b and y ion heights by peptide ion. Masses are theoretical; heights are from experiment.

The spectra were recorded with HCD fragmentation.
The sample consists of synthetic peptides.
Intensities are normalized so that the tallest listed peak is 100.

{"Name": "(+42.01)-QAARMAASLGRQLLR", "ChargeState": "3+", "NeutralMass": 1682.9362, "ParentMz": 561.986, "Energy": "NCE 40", "ms2": [[175.119, 100, "y1"], [242.114, 27, "b2"], [288.203, 11, "y2"], [313.151, 5, "b3"], [336.168, 2, "b6²⁺"], [371.738, 3, "y6²⁺"], [401.287, 11, "y3"], [415.203, 7, "b8²⁺"], [428.280, 4, "y7²⁺"], [469.252, 15, "b4"], [471.796, 5, "y8²⁺"], [507.314, 8, "y9²⁺"], [529.346, 23, "y4"], [542.833, 30, "y10²⁺"], [578.306, 28, "b11²⁺"], [600.292, 8, "b5"], [608.353, 41, "y11²⁺"], [642.336, 19, "b12²⁺"], [671.329, 12, "b6"], [698.878, 28, "b13²⁺"], [742.366, 19, "b7"], [755.420, 19, "b14²⁺"], [757.441, 4, "y14²⁺"], [829.398, 28, "b8"], [999.504, 4, "b10"]]}

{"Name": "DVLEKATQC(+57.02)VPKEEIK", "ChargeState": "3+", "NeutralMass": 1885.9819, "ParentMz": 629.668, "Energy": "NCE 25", "ms2": [[147.113, 26, "y1"], [215.103, 42, "b2"], [260.197, 73, "y2"], [328.187, 23, "b3"], [372.219, 24, "y6²⁺"], [457.229, 10, "b4"], [501.768, 4, "y8²⁺"], [523.253, 24, "b9²⁺"], [565.797, 5, "y9²⁺"], [572.787, 7, "b10²⁺"], [616.321, 11, "y10²⁺"], [621.313, 9, "b11²⁺"], [651.840, 37, "y11²⁺"], [656.361, 7, "b6"], [715.887, 44, "y12²⁺"], [743.430, 79, "y6"], [749.882, 10, "b13²⁺"], [757.409, 6, "b7"], [780.409, 62, "y13²⁺"], [814.403, 100, "b14²⁺"], [836.951, 97, "y14²⁺"], [842.498, 6, "y7"], [870.945, 13, "b15²⁺"], [885.468, 9, "b8"], [886.485, 6, "y15²⁺"], [1002.529, 5, "y8"], [1045.498, 10, "b9"], [1144.567, 9, "b10"]]}

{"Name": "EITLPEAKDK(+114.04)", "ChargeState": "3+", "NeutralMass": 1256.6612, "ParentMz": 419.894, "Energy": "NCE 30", "ms2": [[243.134, 5, "b2"], [344.182, 11, "b3"], [401.209, 100, "y6²⁺"], [457.266, 3, "b4"], [457.751, 3, "y7²⁺"], [504.278, 16, "y3"], [554.318, 1, "b5"], [575.315, 37, "y4"], [704.357, 25, "y5"], [801.410, 31, "y6"]]}

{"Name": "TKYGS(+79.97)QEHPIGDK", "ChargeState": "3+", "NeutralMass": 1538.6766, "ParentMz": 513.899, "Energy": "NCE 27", "ms2": [[147.113, 29, "y1"], [230.150, 75, "b2"], [265.153, 16, "y5²⁺"], [319.161, 16, "y3"], [333.682, 11, "y6²⁺"], [432.245, 5, "y4"], [462.233, 7, "y8²⁺"], [506.200, 9, "b8²⁺"], [529.298, 69, "y5"], [545.732, 6, "y9²⁺"], [574.243, 9, "y10²⁺"], [611.269, 9, "b10²⁺"], [655.774, 100, "y11²⁺"], [666.357, 10, "y6"], [697.293, 19, "b12²⁺"], [719.822, 7, "y12²⁺"], [795.400, 6, "y7"], [923.458, 6, "y8"]]}

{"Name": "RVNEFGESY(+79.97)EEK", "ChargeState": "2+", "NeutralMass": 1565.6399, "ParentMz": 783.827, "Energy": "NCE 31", "ms2": [[147.113, 87, "y1"], [256.177, 15, "b2"], [276.155, 73, "y2"], [370.220, 17, "b3"], [405.198, 18, "y3"], [499.262, 56, "b4"], [646.331, 46, "b5"], [648.228, 16, "y4"], [703.352, 22, "b6"], [735.260, 39, "y5"], [832.395, 100, "b7"], [919.427, 53, "b8"], [921.324, 26, "y7"], [1068.392, 29, "y8"], [1162.456, 37, "b9"], [1291.499, 98, "b10"], [1311.478, 13, "y10"], [1410.546, 5, "y11"], [1420.542, 91, "b11"]]}

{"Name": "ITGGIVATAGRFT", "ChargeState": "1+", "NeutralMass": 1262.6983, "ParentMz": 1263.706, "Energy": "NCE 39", "ms2": [[215.139, 18, "b2"], [267.134, 8, "y2"], [272.160, 11, "b3"], [329.182, 100, "b4"], [423.235, 5, "y3"], [442.266, 25, "b5"], [480.257, 6, "y4"], [541.334, 8, "b6"], [551.294, 9, "y5"], [612.372, 6, "b7"], [652.341, 5, "y6"], [723.378, 5, "y7"], [822.447, 3, "y8"], [992.552, 2, "y10"], [997.579, 17, "b11"], [1049.574, 3, "y11"], [1144.647, 6, "b12"]]}

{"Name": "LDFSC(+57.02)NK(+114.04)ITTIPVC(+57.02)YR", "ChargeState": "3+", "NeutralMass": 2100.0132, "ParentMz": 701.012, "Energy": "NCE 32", "ms2": [[175.119, 5, "y1"], [229.118, 10, "b2"], [338.182, 2, "y2"], [347.671, 13, "y5²⁺"], [376.187, 2, "b3"], [463.219, 2, "b4"], [490.219, 2, "b7²⁺"], [498.213, 6, "y3"], [597.281, 6, "y4"], [694.334, 100, "y5"], [737.292, 1, "b6"], [807.418, 7, "y6"], [908.466, 13, "y7"], [979.430, 8, "b7"], [1009.514, 19, "y8"], [1092.514, 3, "b8"], [1122.598, 4, "y9"], [1294.610, 1, "b10"]]}

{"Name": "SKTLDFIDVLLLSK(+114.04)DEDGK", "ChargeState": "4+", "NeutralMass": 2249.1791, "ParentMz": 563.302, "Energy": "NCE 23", "ms2": [[204.134, 3, "y2"], [216.134, 1, "b2"], [273.150, 2, "b5²⁺"], [319.161, 2, "y3"], [346.684, 3, "b6²⁺"], [403.226, 5, "b7²⁺"], [444.245, 2, "y11³⁺"], [446.704, 4, "y7²⁺"], [460.740, 4, "b8²⁺"], [482.588, 3, "y12³⁺"], [503.246, 9, "y8²⁺"], [510.274, 4, "b9²⁺"], [520.282, 5, "y13³⁺"], [545.293, 7, "b5"], [559.788, 17, "y9²⁺"], [563.231, 88, "y5"], [563.326, 100, "b14³⁺"], [566.816, 2, "b10²⁺"], [569.305, 2, "y14³⁺"], [616.330, 20, "y10²⁺"], [623.358, 1, "b11²⁺"], [665.864, 9, "y11²⁺"], [692.361, 36, "b6"], [723.378, 62, "y12²⁺"], [779.920, 7, "y13²⁺"], [805.445, 3, "b7"], [853.454, 2, "y14²⁺"], [892.401, 8, "y7"], [920.472, 7, "b8"], [1005.485, 6, "y8"], [1019.541, 4, "b9"], [1118.569, 2, "y9"]]}

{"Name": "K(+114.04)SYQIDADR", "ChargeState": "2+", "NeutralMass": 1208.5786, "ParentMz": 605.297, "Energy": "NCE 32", "ms2": [[175.119, 28, "y1"], [290.146, 6, "y2"], [330.177, 17, "b2"], [361.183, 41, "y3"], [476.210, 50, "y4"], [493.241, 15, "b3"], [589.294, 49, "y5"], [621.299, 7, "b4"], [717.353, 46, "y6"], [734.383, 5, "b5"], [849.410, 3, "b6"], [880.416, 100, "y7"], [920.447, 1, "b7"], [967.448, 79, "y8"], [1035.474, 1, "b8"]]}

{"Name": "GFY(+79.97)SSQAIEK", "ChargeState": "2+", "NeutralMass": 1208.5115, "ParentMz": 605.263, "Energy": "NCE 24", "ms2": [[147.113, 13, "y1"], [205.097, 32, "b2"], [276.155, 28, "y2"], [389.239, 12, "y3"], [448.127, 47, "b3"], [460.277, 18, "y4"], [503.218, 6, "y8²⁺"], [535.159, 11, "b4"], [576.752, 30, "y9²⁺"], [588.335, 9, "y5"], [622.191, 2, "b5"], [675.367, 24, "y6"], [750.249, 4, "b6"], [762.399, 58, "y7"], [821.287, 9, "b7"], [934.371, 10, "b8"], [1005.429, 100, "y8"], [1063.413, 7, "b9"]]}

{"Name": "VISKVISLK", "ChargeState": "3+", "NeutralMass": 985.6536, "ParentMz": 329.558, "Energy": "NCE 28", "ms2": [[147.113, 40, "y1"], [213.160, 13, "b2"], [260.197, 20, "y2"], [300.192, 13, "b3"], [344.242, 20, "y6²⁺"], [347.229, 55, "y3"], [387.758, 54, "y7²⁺"], [428.287, 16, "b4"], [444.300, 26, "y8²⁺"], [460.313, 52, "y4"], [527.355, 3, "b5"], [559.381, 100, "y5"], [687.476, 25, "y6"], [774.508, 58, "y7"]]}

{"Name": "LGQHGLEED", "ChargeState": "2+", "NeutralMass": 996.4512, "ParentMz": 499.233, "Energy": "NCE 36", "ms2": [[134.045, 100, "y1"], [171.113, 13, "b2"], [263.087, 7, "y2"], [299.171, 6, "b3"], [303.672, 2, "b6²⁺"], [368.193, 3, "b7²⁺"], [436.230, 17, "b4"], [493.252, 63, "b5"], [606.336, 49, "b6"], [699.294, 8, "y6"], [735.378, 51, "b7"], [864.421, 9, "b8"], [884.374, 10, "y8"]]}